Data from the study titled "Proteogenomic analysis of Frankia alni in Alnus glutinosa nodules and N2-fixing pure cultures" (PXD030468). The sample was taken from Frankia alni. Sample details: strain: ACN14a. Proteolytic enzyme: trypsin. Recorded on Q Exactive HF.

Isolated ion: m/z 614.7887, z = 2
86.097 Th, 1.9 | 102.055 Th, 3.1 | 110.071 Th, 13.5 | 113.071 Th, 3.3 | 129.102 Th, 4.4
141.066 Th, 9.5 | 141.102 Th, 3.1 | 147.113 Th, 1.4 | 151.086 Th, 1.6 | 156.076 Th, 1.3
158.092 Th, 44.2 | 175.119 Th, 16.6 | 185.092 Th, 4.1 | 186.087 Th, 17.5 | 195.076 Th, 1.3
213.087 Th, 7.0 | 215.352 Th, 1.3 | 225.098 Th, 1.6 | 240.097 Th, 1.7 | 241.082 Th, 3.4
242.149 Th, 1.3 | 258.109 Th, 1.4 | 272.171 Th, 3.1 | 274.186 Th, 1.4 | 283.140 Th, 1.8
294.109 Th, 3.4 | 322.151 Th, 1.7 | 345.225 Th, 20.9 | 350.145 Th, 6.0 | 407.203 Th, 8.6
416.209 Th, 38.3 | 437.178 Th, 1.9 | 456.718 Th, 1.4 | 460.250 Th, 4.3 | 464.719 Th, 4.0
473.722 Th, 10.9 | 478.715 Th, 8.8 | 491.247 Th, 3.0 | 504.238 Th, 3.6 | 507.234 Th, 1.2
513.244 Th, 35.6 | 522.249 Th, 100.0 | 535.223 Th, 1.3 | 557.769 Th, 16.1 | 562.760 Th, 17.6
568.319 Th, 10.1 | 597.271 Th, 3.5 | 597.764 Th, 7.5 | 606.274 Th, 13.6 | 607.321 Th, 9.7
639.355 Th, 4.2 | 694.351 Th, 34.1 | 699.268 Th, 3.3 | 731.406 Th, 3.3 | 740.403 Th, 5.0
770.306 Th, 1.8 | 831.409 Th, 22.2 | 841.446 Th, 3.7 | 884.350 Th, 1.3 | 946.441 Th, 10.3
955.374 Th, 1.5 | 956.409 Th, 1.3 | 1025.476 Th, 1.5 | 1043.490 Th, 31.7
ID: NAPDHSFDAVR (prob. 0.99)
Elemental formula: C52H77N17O18 | Calculated monoisotopic mass: 1227.5632 Da | Precursor mass error: -0.3 ppm | Explained intensity: 80% | Backbone bonds with an ion: 10 of 10 | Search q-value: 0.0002 | Protein match: Nitrogenase molybdenum-iron protein beta chain (nifK, Q0RAV6) | Location: 510-520
Peak labels:
86.097 Th, 1.9 "unassigned" | 102.055 Th, 3.1 "unassigned" | 110.071 Th, 13.5 "imm H" | 113.071 Th, 3.3 "unassigned" | 129.102 Th, 4.4 "unassigned"
141.066 Th, 9.5 "unassigned" | 141.102 Th, 3.1 "unassigned" | 147.113 Th, 1.4 "unassigned" | 151.086 Th, 1.6 "unassigned" | 156.076 Th, 1.3 "unassigned"
158.092 Th, 44.2 "a2+" | 175.119 Th, 16.6 "y1+" | 185.092 Th, 4.1 "internal PD-CO" | 186.087 Th, 17.5 "b2+" | 195.076 Th, 1.3 "unassigned"
213.087 Th, 7.0 "internal PD" | 215.352 Th, 1.3 "unassigned" | 225.098 Th, 1.6 "internal HS" | 240.097 Th, 1.7 "unassigned" | 241.082 Th, 3.4 "unassigned"
242.149 Th, 1.3 "unassigned" | 258.109 Th, 1.4 "unassigned" | 272.171 Th, 3.1 "unassigned" | 274.186 Th, 1.4 "y2+" | 283.140 Th, 1.8 "b3+"
294.109 Th, 3.4 "unassigned" | 322.151 Th, 1.7 "unassigned" | 345.225 Th, 20.9 "y3+" | 350.145 Th, 6.0 "internal PDH" | 407.203 Th, 8.6 "y7-H2O++"
416.209 Th, 38.3 "y7++" | 437.178 Th, 1.9 "internal PDHS" | 456.718 Th, 1.4 "unassigned" | 460.250 Th, 4.3 "y4+" | 464.719 Th, 4.0 "y8-H2O++"
473.722 Th, 10.9 "y8++" | 478.715 Th, 8.8 "unassigned" | 491.247 Th, 3.0 "unassigned" | 504.238 Th, 3.6 "unassigned" | 507.234 Th, 1.2 "a5+"
513.244 Th, 35.6 "y9-H2O++" | 522.249 Th, 100.0 "y9++" | 535.223 Th, 1.3 "b5+" | 557.769 Th, 16.1 "y10++" | 562.760 Th, 17.6 "unassigned"
568.319 Th, 10.1 "unassigned" | 597.271 Th, 3.5 "unassigned" | 597.764 Th, 7.5 "unassigned" | 606.274 Th, 13.6 "prec-NH3++" | 607.321 Th, 9.7 "y5+"
639.355 Th, 4.2 "unassigned" | 694.351 Th, 34.1 "y6+" | 699.268 Th, 3.3 "internal PDHSFD" | 731.406 Th, 3.3 "unassigned" | 740.403 Th, 5.0 "unassigned"
770.306 Th, 1.8 "unassigned" | 831.409 Th, 22.2 "y7+" | 841.446 Th, 3.7 "unassigned" | 884.350 Th, 1.3 "b8+" | 946.441 Th, 10.3 "y8+"
955.374 Th, 1.5 "unassigned" | 956.409 Th, 1.3 "unassigned" | 1025.476 Th, 1.5 "y9-H2O+" | 1043.490 Th, 31.7 "y9+"